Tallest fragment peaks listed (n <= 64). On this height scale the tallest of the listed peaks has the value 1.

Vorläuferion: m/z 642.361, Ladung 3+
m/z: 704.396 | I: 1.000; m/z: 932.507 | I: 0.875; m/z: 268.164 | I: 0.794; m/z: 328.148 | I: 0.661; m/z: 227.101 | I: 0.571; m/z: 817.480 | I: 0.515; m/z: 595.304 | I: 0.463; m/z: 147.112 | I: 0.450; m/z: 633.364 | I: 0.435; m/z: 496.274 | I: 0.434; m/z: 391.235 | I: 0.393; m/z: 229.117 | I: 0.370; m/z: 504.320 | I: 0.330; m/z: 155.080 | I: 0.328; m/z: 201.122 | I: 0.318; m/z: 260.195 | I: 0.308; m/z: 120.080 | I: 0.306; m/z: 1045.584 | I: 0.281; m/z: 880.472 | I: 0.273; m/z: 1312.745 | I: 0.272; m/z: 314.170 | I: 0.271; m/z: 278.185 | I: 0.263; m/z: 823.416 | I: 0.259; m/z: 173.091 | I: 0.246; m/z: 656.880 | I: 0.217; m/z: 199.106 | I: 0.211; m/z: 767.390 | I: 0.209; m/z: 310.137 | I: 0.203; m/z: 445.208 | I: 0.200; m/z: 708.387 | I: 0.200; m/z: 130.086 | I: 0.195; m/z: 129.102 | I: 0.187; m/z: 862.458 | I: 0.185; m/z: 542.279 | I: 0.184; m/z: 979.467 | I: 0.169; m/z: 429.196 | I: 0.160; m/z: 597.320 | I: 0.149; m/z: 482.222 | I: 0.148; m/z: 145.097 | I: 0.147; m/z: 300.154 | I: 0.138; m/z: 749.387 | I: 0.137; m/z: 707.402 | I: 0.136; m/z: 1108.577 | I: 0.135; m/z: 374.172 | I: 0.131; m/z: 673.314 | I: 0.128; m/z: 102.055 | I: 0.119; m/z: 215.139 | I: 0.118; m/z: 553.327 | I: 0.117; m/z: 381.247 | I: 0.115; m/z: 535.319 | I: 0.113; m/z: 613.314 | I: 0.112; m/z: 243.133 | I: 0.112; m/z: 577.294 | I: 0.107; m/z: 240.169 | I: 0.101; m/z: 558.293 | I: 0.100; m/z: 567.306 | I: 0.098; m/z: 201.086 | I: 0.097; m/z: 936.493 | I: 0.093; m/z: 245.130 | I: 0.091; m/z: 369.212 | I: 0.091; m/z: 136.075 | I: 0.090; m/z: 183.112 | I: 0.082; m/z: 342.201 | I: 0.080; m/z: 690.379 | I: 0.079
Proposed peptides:
1. ATLPETPGLLDLAEIMIK | 0.99
Calculated mass: 1924.0591 Da
Explained intensity: 83%
Order taken from the database: A1-T2, L3-E5, P7-G8
What each peak is:
  102.055 imm(E)
  129.102 y1-H2O
  130.086 y1-NH3
  145.097 a2
  147.112 y1
  155.080 b2-H2O
  173.091 b2
  199.106 internal-TP
  201.086 internal-AE
  201.122 internal-LD-CO
  215.139 internal-TL
  227.101 internal-PE
  229.117 internal-LD
  243.133 internal-EI
  245.130 internal-IM
  260.195 y2
  268.164 b3-H2O
  300.154 internal-DLA
  310.137 internal-PET-H2O
  314.170 internal-LAE
  328.148 internal-PET
  342.201 internal-LLD
  369.212 internal-TPGL
  374.172 internal-EIM
  381.247 internal-PGLL
  391.235 y3
  429.196 internal-DLAE
  445.208 internal-AEIM
  482.222 internal-PETPG
  496.274 internal-PGLLD
  504.320 y4
  595.304 b6-H2O
  613.314 b6
  633.364 y5
  656.880 y12^2
  704.396 y6
  707.402 y13^2
  767.390 b8
  817.480 y7
  862.458 b9-H2O
  880.472 b9
  932.507 y8
  1045.584 y9
  1108.577 b11
  1312.745 y12

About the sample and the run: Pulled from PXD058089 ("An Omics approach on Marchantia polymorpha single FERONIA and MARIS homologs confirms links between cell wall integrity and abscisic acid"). Source species: Marchantia polymorpha. Sample conditions: run type: fraction series; material: thallus with rhizoids; pooled conditions: Tak-1, Tak-2, Mpfer-1, Mpmri-1; extract: strong cation exchange fractionation; fraction: SCX fraction 7. Proteolysis: trypsin. Fragment spectra were generated by HCD and measured on Q Exactive Plus.